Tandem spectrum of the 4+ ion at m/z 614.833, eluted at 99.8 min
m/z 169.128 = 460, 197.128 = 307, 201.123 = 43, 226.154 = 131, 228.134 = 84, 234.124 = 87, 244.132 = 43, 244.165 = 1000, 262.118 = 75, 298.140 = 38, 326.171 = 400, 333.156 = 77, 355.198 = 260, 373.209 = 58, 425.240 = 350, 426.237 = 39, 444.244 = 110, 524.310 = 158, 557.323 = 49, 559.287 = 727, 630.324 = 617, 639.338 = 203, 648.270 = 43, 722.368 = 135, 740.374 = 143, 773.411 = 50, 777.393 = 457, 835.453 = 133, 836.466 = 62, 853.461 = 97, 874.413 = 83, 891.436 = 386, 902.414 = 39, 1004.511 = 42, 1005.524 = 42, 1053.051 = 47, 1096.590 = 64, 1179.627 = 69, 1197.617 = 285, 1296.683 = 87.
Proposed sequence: GVPVEVVDTIKDTVINFAWEPK
How sure: 0.90
Modified residues: none; Formula: C114H178N26O34; Calculated mass: 2455.2999 Da; Cleavages seen: 7 of 21; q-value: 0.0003; Organism: Sordaria macrospora; Neutral mass: 2455.303 Da
Fragment assignments: 244.165: y2 | 373.209: y3 | 559.287: y4 | 630.324: y5 | 777.393: y6 | 891.436: y7 | 1004.511: y8 | 355.198: y3-H2O | 874.413: y7-NH3 | 226.154: a3 | 197.128: int(VP) | 201.123: int(TV) | 228.134: int(IN) | 234.124: int(NF-CO) | 262.118: int(NF) | 326.171: int(PVE) | 333.156: int(NFA) | 425.240: int(VPVE) | 444.244: int(KDTV) | 524.310: int(PVEVV) | 639.338: int(PVEVVD)

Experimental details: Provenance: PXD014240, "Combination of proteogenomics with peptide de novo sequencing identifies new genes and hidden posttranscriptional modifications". Organism: Sordaria macrospora. Sample conditions: strain: R19027 (wild type); genotype: wild type; genome: PRJNA391581; material: mycelium; time: 7 days; medium: BMM liquid medium; method: trypsin digestion, pH 8. Protease: trypsin.